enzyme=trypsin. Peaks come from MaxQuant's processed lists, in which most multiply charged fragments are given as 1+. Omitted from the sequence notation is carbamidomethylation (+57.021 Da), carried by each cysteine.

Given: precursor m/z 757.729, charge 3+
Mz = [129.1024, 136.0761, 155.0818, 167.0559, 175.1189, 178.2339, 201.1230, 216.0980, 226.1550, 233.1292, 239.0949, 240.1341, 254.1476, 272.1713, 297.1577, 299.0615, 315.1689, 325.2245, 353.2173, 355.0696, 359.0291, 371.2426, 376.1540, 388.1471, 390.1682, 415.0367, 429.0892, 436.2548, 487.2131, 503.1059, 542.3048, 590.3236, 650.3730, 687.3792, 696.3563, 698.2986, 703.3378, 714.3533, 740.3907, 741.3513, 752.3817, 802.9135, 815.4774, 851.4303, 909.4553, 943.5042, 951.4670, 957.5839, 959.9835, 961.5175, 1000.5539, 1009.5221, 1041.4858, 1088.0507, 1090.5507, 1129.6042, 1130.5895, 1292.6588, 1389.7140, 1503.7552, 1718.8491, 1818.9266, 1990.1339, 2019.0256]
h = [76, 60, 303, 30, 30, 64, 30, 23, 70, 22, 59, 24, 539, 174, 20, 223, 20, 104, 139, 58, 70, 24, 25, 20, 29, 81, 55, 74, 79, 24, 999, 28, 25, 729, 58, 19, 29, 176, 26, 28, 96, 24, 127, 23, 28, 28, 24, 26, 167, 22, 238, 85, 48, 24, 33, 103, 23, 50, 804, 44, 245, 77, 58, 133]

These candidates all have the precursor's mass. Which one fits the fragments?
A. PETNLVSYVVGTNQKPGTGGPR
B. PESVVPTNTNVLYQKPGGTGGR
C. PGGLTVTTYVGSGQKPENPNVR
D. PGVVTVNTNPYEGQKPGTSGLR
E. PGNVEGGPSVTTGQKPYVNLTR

D (PGVVTVNTNPYEGQKPGTSGLR).

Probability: 0.99
Fragment assignments: 1389.7140 y13+, 687.3792 y7+, 254.1476 b3+, 155.0818 b2+, 1718.8491 y16+, 1000.5539 y10+, 959.9835 y18++, 353.2173 b4+, 815.4774 y8+, 325.2245 a4+, 1129.6042 y11+, 752.3817 y14++, 1009.5221 y19++, 436.2548 b5-H2O+, 226.1550 a3+, 136.0761 Imm-Y, 1292.6588 y12+, 1503.7552 y14+, 201.1230 internal-VT, 175.1189 y1+, 390.1682 internal-PYE, 703.3378 internal-PYEGQK, 909.4553 y17++, 590.3236 y6+, 951.4670 y18-NH3++, 802.9135 y15++, 216.0980 internal-NT, 961.5175 b10-H2O+, 297.1577 internal-TVN-H2O, 315.1689 internal-TVN